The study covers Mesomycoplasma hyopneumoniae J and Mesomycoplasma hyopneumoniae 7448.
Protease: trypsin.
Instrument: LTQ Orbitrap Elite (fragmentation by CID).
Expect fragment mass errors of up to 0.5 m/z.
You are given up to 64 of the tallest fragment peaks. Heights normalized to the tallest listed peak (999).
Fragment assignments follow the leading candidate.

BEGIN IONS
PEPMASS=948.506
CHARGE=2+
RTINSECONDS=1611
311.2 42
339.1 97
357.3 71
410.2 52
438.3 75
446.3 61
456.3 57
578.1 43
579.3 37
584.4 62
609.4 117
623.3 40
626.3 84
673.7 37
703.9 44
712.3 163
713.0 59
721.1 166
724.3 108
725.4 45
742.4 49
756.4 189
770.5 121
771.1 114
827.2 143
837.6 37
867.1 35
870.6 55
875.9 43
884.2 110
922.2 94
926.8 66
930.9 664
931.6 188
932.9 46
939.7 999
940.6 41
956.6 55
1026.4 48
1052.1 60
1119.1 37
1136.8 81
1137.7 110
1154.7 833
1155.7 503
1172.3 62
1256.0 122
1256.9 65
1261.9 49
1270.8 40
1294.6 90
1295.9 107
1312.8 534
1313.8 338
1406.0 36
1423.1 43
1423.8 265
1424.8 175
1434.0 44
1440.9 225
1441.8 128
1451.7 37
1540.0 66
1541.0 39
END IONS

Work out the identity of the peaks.
b3-H2O = 339.1, b3 = 357.3, b4-H2O = 438.3, y4 = 446.3, b4 = 456.3, y10++ = 578.1, b5 = 584.4, y5 = 609.4, b6-H2O = 623.3, y13++ = 721.1, b7-H2O = 724.3, b7 = 742.4, y6 = 756.4, y14++ = 770.5, y15++ = 827.2, y16++ = 884.2, parent-H2O++ = 939.7, b9 = 940.6, y8 = 956.6, y10-H2O = 1136.8, y10-NH3 = 1137.7, y10 = 1154.7, y10 M+1 = 1155.7, b12-NH3 = 1270.8, y12 = 1312.8, y12 M+1 = 1313.8, y13-NH3 = 1423.8, y13-NH3 M+1 = 1424.8, y13 = 1440.9, y13 M+1 = 1441.8, y14 = 1540.0, y14 M+1 = 1541.0

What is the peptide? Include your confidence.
{"ENLVQGTPTSLFYKNGK": "secure, 99%"}

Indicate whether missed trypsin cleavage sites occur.
Missed after K14; count 1.

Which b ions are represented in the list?
b3, b4, b5, b7 and b9.

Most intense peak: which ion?
That's parent-H2O++ at m/z 939.7, in other words the whole peptide after loss of water.